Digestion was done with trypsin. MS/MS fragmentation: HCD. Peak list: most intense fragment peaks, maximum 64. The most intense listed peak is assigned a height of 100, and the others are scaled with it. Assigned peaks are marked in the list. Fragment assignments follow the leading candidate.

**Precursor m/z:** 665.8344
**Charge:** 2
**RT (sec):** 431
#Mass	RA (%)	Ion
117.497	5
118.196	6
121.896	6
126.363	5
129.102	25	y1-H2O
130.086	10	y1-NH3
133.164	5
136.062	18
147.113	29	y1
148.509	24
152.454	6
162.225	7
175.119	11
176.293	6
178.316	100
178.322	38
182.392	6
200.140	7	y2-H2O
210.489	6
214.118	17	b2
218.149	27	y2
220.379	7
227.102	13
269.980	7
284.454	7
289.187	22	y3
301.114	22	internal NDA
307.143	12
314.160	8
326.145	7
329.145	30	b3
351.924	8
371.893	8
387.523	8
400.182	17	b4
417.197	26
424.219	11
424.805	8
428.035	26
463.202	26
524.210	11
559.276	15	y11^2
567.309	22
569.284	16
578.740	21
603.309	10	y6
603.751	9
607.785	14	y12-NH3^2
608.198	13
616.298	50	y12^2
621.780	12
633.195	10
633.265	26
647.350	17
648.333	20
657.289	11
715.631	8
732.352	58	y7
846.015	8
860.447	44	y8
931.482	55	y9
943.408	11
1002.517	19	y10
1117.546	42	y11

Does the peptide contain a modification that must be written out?
No, none.

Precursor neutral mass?
It comes to 1329.654 Da, via (m/z − 1.00728) × 2.

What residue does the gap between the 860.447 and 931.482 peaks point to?
The gap is 71.035, which matches alanine (A), residue mass 71.037.

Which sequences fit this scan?
VNDAAKENAEAAK
Probability: 0.99

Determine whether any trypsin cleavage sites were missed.
1, on the C-terminal side of K6.

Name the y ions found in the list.
y1, y2, y3, y6, y7, y8, y9, y10, y11 and y12.

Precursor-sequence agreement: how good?
We calculate m/z 665.8335, so the error is +1.3 ppm.

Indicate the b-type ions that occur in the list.
b2, b3 and b4.